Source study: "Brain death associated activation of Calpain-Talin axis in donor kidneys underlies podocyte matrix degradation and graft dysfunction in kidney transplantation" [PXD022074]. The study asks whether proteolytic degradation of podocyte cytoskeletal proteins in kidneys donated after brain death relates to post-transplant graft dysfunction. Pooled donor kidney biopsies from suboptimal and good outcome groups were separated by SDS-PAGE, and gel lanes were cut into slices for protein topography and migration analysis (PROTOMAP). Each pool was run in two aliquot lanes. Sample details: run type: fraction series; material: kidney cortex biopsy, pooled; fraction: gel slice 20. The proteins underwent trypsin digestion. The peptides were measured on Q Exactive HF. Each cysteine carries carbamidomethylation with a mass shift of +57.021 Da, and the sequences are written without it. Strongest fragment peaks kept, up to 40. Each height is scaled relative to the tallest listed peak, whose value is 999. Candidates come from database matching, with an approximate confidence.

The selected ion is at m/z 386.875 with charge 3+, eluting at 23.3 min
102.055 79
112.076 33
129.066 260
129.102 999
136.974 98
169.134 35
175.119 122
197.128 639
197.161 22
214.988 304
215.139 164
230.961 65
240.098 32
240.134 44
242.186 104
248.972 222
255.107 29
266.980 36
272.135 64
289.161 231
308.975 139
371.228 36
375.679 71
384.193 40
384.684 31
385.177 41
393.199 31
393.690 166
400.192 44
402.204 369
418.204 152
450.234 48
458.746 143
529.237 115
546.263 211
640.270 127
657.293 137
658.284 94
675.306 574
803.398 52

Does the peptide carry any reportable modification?
No, none to report.

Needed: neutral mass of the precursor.
Take the m/z, subtract 1.00728, multiply what remains by 3, and you get 1157.603 Da.

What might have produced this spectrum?
* EILKEQENR: 99%

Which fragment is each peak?
ion	m/z
y1	175.12
y2	289.16
y3	418.20
y4	546.26
y5	675.31
y6	803.40
y6²⁺	402.20
y7²⁺	458.75
y2-NH3	272.14
y3-H2O	400.19
y4-NH3	529.24
y5-H2O	657.29
y5-NH3	658.28
y6-H2O²⁺	393.20
y6-NH3²⁺	393.69
y7-NH3²⁺	450.23
a1	102.06
a2	215.14
int(LK)	242.19
int(LKE)	371.23

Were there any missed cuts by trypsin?
The number of missed sites is 1: after K4.

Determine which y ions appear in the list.
y1, y2, y3, y4, y5, y6 and y7.

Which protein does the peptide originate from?
Parkinson disease protein 7 (PARK7, Q99497), residues 90 to 98.